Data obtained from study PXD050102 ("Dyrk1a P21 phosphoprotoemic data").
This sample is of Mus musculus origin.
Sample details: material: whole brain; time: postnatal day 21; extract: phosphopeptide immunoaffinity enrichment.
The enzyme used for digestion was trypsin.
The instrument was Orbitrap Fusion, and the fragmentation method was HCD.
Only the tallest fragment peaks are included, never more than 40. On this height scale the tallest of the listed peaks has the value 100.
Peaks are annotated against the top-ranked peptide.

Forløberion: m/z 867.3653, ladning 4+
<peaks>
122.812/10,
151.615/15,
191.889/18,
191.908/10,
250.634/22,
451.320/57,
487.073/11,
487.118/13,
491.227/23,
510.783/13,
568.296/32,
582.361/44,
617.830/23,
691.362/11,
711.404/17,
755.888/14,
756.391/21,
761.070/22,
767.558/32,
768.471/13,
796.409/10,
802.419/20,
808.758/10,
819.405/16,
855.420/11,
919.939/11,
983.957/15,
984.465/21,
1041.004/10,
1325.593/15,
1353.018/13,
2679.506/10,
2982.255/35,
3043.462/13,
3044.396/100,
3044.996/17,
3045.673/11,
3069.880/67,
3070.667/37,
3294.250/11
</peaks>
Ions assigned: 451.320 -> y1 +K(tmtpro) | 582.361 -> y2 +M | 711.404 -> y3 +E | 768.471 -> b4 | 510.783 -> b6(2+) +HD | 568.296 -> b7(2+) +D | 617.830 -> b8(2+) +V | 691.362 -> b9(2+) +F | 755.888 -> b10(2+) +E | 983.957 -> b14-H3PO4(2+) | 756.391 -> b10(2+) iso1 | 984.465 -> b14-H3PO4(2+) iso1
First choice: (tmtpro)-HIVNHDDVFEES(ph)EELS(ph)S(ph)DEEMK(tmtpro) (0.85)
Modified residues: a TMTpro tag on the N-terminus, phosphorylation on S12, phosphorylation on S16, phosphorylation on S17 and a TMTpro tag on K22
Elemental formula: C125[13C]14H217N30[15N]4O60P3S
Bond coverage: 9 of 21
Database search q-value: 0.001
Protein match: Erbin (Erbin, Q80TH2)
Residues: 584-605
Taxon: Mus musculus